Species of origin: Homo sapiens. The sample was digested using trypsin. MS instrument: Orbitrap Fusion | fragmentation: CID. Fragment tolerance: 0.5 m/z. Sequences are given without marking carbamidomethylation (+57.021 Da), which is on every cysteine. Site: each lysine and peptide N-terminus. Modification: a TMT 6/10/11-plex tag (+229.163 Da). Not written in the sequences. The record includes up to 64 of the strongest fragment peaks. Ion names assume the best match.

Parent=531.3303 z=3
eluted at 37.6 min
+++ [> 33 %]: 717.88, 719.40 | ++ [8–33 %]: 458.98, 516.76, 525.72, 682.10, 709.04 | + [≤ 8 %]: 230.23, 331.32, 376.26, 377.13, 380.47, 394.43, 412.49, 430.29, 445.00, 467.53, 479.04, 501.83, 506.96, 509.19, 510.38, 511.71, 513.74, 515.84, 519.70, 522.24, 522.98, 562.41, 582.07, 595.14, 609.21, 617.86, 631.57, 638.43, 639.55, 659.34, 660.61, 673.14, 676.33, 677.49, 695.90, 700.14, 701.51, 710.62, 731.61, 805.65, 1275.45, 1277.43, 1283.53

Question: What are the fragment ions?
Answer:
376.26,y1
562.41,y2
676.33,y3
805.65,y4
582.07,y5^2
631.57,y6^2
331.32,b1
458.98,b4^2
515.84,b5^2
609.21,b6^2
525.72,precursor-H2O^3
377.13,y1 isotope
677.49,y3 isotope

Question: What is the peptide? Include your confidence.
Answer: {"TVKENWK": "high, 99%"}

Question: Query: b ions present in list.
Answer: b1, b4, b5 and b6.

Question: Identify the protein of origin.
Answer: Transcription factor A, mitochondrial (TFAM, Q00059), residues 184 to 190.

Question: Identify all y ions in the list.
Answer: y1, y2, y3, y4, y5 and y6.

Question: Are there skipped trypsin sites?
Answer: 1 altogether: after K3.